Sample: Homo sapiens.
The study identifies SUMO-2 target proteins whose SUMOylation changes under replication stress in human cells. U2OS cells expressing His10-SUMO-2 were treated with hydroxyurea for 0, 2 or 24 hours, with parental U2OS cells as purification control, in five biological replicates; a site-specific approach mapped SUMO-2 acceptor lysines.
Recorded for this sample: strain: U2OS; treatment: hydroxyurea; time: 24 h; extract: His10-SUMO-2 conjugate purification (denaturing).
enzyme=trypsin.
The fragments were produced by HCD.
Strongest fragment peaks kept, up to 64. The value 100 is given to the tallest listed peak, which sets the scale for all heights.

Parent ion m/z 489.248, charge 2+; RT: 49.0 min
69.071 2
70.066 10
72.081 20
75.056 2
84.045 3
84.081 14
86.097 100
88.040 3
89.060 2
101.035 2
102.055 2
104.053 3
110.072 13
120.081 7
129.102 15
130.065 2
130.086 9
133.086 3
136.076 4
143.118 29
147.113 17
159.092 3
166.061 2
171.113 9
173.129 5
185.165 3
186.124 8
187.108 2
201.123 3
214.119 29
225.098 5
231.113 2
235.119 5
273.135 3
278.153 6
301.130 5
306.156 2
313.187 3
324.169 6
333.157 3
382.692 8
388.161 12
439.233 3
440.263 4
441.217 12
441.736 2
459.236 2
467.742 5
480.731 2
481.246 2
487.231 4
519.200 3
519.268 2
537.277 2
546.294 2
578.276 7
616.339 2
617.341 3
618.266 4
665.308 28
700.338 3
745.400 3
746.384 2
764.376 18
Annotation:
72.08 V immonium
84.08 K-NH3 immonium
86.10 L/I immonium
101.04 b1
104.05 M immonium
110.07 H immonium
129.10 y1-H2O
130.09 y1-NH3
136.08 Y immonium
147.11 y1
186.12 a2
187.11 internal VS
214.12 b2
225.10 internal SH
273.14 internal HY-CO
278.15 y2
301.13 internal HY
306.16 internal VSH-H2O
313.19 b3
324.17 internal VSH
333.16 y5^2
382.69 y6^2
388.16 internal SHY
439.23 y7^2
441.22 y3
480.73 precursor-NH3^2
487.23 internal VSHY
519.20 internal SHYM
519.27 b5-H2O
537.28 b5
578.28 y4
665.31 y5
700.34 b6
764.38 y6
Peptide: (+43.01)-GIVSHYMK
Confidence: 99%
Chemical formula: C43H68N12O12S
Theoretical neutral mass: 976.4800 Da
Matched intensity: 74%
Source protein: Zinc finger protein 462 (ZNF462, Q96JM2)
Neutral mass: 976.481 Da
Stretches of unproven order: none